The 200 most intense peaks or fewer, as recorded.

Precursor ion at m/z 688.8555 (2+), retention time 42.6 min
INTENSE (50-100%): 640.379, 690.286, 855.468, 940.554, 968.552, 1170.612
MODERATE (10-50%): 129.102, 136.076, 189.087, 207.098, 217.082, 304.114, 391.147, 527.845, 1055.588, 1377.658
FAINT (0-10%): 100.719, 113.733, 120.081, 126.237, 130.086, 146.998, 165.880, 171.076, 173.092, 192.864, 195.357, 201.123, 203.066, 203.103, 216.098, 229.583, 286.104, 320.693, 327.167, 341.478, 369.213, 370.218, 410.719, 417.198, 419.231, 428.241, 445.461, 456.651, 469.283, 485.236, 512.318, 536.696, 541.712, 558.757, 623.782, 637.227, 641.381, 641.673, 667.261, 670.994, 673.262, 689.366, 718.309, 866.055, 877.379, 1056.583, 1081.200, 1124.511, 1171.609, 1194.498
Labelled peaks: 207.098 -> y2, 512.318 -> b4, 640.379 -> b5, 855.468 -> b7, 428.241 -> b7²⁺, 968.552 -> b8, 1055.588 -> b9, 1170.612 -> b10, 189.087 -> y2-H2O, 304.114 -> y3-H2O, 391.147 -> y4-H2O, 419.231 -> b7-H2O²⁺, 940.554 -> a8, 201.123 -> int. IS, 203.066 -> int. SD, 216.098 -> int. QS, 217.082 -> int. DT, 417.198 -> int. ISDT, 641.381 -> b5 isotope, 1056.583 -> b9 isotope, 1171.609 -> b10 isotope
ID: IRELQSQISDTS
Certainty: 99%
Modifications: none | Precursor mass error: +1.5 ppm | Explained intensity: 64% | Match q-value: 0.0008 | From protein: Keratin, type II cytoskeletal 8 (KRT8, P05787) | Position in protein: 232-243 | Organism: Homo sapiens | Observed mass: 1375.696 Da

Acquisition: Derived from Homo sapiens. Conditions of this sample: material: lung tumor tissue; clinical group: non-small cell lung carcinoma; extract: MHC class I immunoprecipitation (W6/32), eluted peptides. Which protease was used? None; the peptides were measured undigested. The mass spectrometer was orbitrap.